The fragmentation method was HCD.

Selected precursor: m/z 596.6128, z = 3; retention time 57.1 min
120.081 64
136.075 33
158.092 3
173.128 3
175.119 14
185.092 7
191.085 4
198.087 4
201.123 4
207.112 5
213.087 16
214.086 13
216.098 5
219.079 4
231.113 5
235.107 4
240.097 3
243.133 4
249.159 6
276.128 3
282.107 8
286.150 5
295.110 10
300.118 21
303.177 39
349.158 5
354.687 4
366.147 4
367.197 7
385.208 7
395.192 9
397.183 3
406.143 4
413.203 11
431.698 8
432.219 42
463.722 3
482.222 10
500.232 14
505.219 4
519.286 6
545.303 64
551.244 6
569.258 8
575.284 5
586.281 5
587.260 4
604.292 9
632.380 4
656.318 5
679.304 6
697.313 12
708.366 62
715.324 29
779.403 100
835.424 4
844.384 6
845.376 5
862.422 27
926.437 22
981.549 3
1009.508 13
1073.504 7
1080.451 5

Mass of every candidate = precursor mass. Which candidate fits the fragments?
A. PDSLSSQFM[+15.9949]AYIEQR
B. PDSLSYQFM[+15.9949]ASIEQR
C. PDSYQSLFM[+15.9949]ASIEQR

A, namely PDSLSSQFM[+15.9949]AYIEQR. Counting the matched b and y ions gives 16 for A, 8 for B and 6 for C.

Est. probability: 0.99
Identified fragments: 175.12 -> y1; 303.18 -> y2; 432.22 -> y3; 545.30 -> y4; 708.37 -> y5; 354.69 -> y5^2+; 779.40 -> y6; 926.44 -> y7; 463.72 -> y7^2+; 1073.50 -> y8; 213.09 -> b2; 300.12 -> b3; 413.20 -> b4; 500.23 -> b5; 587.26 -> b6; 715.32 -> b7; 158.09 -> y1-NH3; 286.15 -> y2-NH3; 1009.51 -> y8-CH4SO; 282.11 -> b3-H2O; 395.19 -> b4-H2O; 482.22 -> b5-H2O; 569.26 -> b6-H2O; 697.31 -> b7-H2O; 844.38 -> b8-H2O; 185.09 -> a2; 385.21 -> a4; 173.13 -> int. SL-CO; 191.09 -> int. M[+15.9949]A-CO; 198.09 -> int. SQ-H2O; 201.12 -> int. SL; 207.11 -> int. AY-CO; 216.10 -> int. SQ; 219.08 -> int. M[+15.9949]A; 235.11 -> int. AY; 243.13 -> int. IE; 295.11 -> int. FM[+15.9949]; 366.15 -> int. FM[+15.9949]A; 120.08 -> immonium F; 136.08 -> immonium Y